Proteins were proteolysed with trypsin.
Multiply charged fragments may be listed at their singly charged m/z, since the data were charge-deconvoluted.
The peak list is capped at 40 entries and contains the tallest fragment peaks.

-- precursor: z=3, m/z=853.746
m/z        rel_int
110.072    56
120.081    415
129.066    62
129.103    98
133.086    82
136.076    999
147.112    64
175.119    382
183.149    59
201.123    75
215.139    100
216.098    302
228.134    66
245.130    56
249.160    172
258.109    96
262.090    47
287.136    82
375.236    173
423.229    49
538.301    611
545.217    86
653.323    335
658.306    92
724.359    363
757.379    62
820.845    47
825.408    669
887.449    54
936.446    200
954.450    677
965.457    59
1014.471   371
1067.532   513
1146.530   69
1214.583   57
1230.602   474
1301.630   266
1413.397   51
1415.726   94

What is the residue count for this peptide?
22 residues in total.

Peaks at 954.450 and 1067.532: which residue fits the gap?
The gap amounts to 113.082; the matching residue is leucine or isoleucine (L/I) at residue mass 113.084.

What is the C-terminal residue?
Arginine, R.

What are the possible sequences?
TNAEEIVQEMLAYLETADYSIR
Assignment confidence: almost certain, 99%
Other possibilities: none in contention

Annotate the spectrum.
136.076: Imm-Y, 175.119: y_1, 201.123: SI internal, 216.098: b_2, 228.134: VQ internal, 245.130: ML internal, 258.109: QE internal, 287.136: b_3, 375.236: y_3, 538.301: y_4, 545.217: b_5, 653.323: y_5, 658.306: b_6, 724.359: y_6, 757.379: b_7, 825.408: y_7, 936.446: y_8-H2O, 954.450: y_8, 1014.471: b_9, 1067.532: y_9, 1230.602: y_10, 1301.630: y_11

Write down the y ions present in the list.
y1, y3, y4, y5, y6, y7, y8, y9, y10 and y11.

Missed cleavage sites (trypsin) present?
None present.